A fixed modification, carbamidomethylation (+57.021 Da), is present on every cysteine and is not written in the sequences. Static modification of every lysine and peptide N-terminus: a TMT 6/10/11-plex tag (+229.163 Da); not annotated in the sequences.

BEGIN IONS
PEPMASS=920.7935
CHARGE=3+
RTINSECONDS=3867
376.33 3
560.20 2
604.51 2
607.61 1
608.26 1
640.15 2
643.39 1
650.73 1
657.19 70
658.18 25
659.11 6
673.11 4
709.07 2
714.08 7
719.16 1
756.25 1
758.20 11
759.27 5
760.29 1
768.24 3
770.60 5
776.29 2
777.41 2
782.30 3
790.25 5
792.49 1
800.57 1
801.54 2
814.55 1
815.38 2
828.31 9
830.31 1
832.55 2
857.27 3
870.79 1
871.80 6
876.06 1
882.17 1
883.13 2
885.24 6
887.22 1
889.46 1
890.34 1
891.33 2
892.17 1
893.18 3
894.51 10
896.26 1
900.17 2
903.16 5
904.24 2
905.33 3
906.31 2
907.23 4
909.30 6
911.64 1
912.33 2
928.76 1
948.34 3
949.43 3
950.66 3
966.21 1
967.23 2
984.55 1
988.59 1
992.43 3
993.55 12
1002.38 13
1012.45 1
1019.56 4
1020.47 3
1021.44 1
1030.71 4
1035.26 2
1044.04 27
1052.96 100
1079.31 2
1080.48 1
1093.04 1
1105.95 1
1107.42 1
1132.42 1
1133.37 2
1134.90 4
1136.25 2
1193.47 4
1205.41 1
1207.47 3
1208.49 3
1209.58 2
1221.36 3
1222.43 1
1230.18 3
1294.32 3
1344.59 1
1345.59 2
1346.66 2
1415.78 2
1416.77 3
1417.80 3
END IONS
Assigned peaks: y5 at 657.19, y6 at 758.20, y7 at 905.33, y8 at 992.43, b12^2 at 714.08, b13^2 at 770.60, b14^2 at 828.31, b17^2 at 1002.38, y19^2 or b18^2 at 1052.96, y5 M+1 at 658.18, y6 M+1 at 759.27
Interpretation: GMTHVASVSDVLLDNSFTPPCQR [0.85]
PTMs: only the fixed ones; Theoretical neutral mass: 2759.3574 Da; Precursor error: +0.5 ppm; Explained intensity: 51%; Cleavages seen: 7 of 22; Protein match: Acetyl-CoA carboxylase 1 (ACACA, Q13085); Protein positions: 1210-1232; Protein's organism: Homo sapiens; Observed mass: 2759.359 Da; Peptide ends: one end was not made by the enzyme; Residues whose order the peaks leave open: G1-L12, P19-R23

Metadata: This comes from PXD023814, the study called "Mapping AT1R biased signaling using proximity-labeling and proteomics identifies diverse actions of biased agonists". Source organism: Homo sapiens. Sample conditions: material: cells (streptavidin-enriched proximity-labeled proteins); genotype: doxycycline-inducible AT1R-APEX overexpression; extract: biotin-streptavidin enrichment; method: TMT multiplexed labeling, Orbitrap. Cleaved with trypsin. MS2 fragmentation method: CID. Low-resolution MS/MS; allow 0.5 m/z on fragment masses.